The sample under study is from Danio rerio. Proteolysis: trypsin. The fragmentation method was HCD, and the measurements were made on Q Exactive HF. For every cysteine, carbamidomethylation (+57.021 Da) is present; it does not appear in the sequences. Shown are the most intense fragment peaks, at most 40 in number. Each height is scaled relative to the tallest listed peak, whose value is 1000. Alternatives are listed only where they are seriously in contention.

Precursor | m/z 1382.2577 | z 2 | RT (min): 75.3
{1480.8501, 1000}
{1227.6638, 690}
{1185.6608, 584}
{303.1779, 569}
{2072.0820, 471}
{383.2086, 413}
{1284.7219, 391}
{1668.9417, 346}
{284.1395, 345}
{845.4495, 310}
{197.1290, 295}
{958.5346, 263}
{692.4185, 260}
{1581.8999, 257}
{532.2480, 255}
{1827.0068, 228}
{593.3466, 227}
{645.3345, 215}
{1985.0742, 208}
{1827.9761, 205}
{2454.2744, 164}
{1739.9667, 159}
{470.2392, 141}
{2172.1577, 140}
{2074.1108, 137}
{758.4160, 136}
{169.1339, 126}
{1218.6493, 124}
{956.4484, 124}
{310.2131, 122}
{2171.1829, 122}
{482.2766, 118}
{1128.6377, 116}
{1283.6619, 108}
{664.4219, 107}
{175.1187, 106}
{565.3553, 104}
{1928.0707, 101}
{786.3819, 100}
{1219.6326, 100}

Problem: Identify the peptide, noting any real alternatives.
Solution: VPIPWVSGTSASTPVVGGILSLINDQR
Certainty: firm, 99%

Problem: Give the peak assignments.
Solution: {"y1": 175.1187, "y2": 303.1779, "y4": 532.2480, "y5": 645.3345, "y6": 758.4160, "y7": 845.4495, "y8": 958.5346, "y10": 1128.6377, "y11": 1185.6608, "y12": 1284.7219, "y14": 1480.8501, "y15": 1581.8999, "y16": 1668.9417, "y17": 1739.9667, "y18": 1827.0068, "y19": 1928.0707, "y20": 1985.0742, "y21": 2072.0820, "y22": 2171.1829, "y24^2+": 1227.6638, "b2": 197.1290, "b3": 310.2131, "b5": 593.3466, "b6": 692.4185, "b13": 1283.6619, "y24-18^2+": 1218.6493, "a2": 169.1339, "a6": 664.4219, "internal-PW": 284.1395, "internal-PWV": 383.2086, "internal-PWVS": 470.2392}